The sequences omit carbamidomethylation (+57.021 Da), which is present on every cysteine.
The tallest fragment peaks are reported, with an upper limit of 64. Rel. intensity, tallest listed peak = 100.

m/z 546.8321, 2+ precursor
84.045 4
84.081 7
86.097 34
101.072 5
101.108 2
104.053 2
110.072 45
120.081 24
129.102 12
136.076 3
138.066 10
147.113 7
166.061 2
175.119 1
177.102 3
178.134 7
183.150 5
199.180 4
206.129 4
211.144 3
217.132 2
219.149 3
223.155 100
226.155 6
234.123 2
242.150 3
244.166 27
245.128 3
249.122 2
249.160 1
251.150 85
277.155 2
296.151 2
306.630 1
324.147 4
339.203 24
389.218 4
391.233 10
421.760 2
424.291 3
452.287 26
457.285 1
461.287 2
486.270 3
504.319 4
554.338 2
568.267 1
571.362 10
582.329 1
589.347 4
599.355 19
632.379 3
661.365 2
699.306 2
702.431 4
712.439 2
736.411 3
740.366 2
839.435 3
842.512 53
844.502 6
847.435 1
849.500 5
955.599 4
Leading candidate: HLPIQLFPK (prob. 99%)
Elemental formula: C54H85N13O11; Mass error: +0.5 ppm; Backbone bonds with an ion: 7 of 8; Measured neutral mass: 1091.650 Da; Residues whose order the peaks leave open: P3-I4
Matched peaks:
84.045 4 Imm-Q-NH3
84.081 7 Imm-K-NH3
86.097 34 Imm-L/I
101.072 5 Imm-Q
101.108 2 Imm-K
104.053 2 unassigned
110.072 45 Imm-H
120.081 24 Imm-F
129.102 12 y1-H2O
136.076 3 unassigned
138.066 10 unassigned
147.113 7 y1
166.061 2 unassigned
175.119 1 unassigned
177.102 3 unassigned
178.134 7 unassigned
183.150 5 internal-LP-CO
199.180 4 unassigned
206.129 4 unassigned
211.144 3 internal-LP
217.132 2 internal-FP-CO
219.149 3 unassigned
223.155 100 a2
226.155 6 y2-H2O
234.123 2 unassigned
242.150 3 internal-IQ
244.166 27 y2
245.128 3 internal-FP
249.122 2 unassigned
249.160 1 unassigned
251.150 85 b2
277.155 2 unassigned
296.151 2 unassigned
306.630 1 unassigned
324.147 4 unassigned
339.203 24 internal-PIQ
389.218 4 internal-QLF
391.233 10 y3
421.760 2 y7²⁺
424.291 3 unassigned
452.287 26 internal-LPIQ
457.285 1 unassigned
461.287 2 b4
486.270 3 internal-QLFP
504.319 4 y4
554.338 2 unassigned
568.267 1 unassigned
571.362 10 unassigned
582.329 1 unassigned
589.347 4 b5
599.355 19 internal-PIQLF
632.379 3 y5
661.365 2 unassigned
699.306 2 unassigned
702.431 4 b6
712.439 2 unassigned
736.411 3 unassigned
740.366 2 unassigned
839.435 3 unassigned
842.512 53 y7
844.502 6 unassigned
847.435 1 unassigned
849.500 5 b7
955.599 4 y8

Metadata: The biological source of the sample is Homo sapiens. Fragmentation type: HCD.